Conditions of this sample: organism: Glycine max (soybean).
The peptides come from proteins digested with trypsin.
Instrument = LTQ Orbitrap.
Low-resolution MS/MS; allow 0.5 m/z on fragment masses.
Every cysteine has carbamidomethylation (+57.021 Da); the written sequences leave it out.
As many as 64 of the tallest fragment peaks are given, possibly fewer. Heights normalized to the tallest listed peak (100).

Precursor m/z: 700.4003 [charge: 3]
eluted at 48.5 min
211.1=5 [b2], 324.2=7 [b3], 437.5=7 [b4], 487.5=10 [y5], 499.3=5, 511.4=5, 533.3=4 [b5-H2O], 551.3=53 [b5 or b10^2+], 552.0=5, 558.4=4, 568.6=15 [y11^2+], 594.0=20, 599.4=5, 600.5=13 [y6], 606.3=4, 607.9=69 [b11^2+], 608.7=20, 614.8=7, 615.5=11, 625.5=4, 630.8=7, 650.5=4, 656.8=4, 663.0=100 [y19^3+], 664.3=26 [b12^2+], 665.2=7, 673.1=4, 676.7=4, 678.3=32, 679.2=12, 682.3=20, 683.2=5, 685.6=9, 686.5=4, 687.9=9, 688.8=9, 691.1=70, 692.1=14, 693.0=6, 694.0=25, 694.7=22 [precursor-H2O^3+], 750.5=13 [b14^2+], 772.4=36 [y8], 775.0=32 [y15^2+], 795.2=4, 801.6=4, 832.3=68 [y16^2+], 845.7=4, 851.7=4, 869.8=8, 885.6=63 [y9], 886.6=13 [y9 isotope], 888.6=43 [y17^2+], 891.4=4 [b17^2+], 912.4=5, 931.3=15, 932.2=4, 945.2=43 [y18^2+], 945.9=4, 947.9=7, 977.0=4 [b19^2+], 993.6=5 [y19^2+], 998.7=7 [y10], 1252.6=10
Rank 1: IPIINPSTQHIIGDIPAATK
Chance of being right: 0.99
Precursor error: +0.2 ppm; Explained intensity: 62%; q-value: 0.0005